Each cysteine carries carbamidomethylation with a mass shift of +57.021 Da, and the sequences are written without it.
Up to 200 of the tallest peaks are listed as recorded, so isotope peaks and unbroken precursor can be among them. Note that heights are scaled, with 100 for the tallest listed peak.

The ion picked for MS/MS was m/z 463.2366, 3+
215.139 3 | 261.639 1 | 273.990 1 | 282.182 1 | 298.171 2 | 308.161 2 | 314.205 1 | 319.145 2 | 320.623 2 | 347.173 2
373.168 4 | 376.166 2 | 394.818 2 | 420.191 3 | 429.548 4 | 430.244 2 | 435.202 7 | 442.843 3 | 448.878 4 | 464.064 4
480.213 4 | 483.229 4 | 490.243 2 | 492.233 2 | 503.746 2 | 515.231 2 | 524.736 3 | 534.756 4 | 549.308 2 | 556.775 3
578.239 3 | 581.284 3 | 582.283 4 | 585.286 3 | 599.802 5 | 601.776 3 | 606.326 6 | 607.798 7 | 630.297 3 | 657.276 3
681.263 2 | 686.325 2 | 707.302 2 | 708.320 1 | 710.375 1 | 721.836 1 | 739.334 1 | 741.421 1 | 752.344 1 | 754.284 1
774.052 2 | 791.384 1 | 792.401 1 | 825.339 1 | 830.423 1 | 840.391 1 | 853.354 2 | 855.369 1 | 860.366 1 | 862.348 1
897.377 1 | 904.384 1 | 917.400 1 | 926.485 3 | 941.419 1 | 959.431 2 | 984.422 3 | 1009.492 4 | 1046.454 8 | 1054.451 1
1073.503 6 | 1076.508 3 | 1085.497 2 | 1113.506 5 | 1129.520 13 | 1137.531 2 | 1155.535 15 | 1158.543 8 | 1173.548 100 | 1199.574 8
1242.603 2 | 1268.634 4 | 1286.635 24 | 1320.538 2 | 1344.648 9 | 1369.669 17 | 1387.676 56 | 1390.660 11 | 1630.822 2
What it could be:
* TLTLVDTGIGMTK with a potassium ion in place of a proton (+37.956 Da) (unlocalised)	0.65
* TLTIVDTGIGMTK + a potassium ion in place of a proton (+37.956 Da) (site open)	0.25
Neutral mass: 1386.688 Da
Interpreted peaks for the leading candidate:
549.308,y5
606.326,y6
860.366,y8
959.431,y9
480.213,y9++
1173.548,y11
1286.635,y12
429.548,y12+++
215.139,b2
1009.492,b10
941.419,y9-H2O
1155.535,y11-H2O
1268.634,y12-H2O
298.171,b3-H2O
314.205,int. TLV

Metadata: Origin (species): Homo sapiens. Conditions of this sample: strain: Caco-2; material: cells. The peptides come from proteins digested with trypsin. The data come from Q Exactive. Charge deconvolution was applied to those fragments whose charge was readable.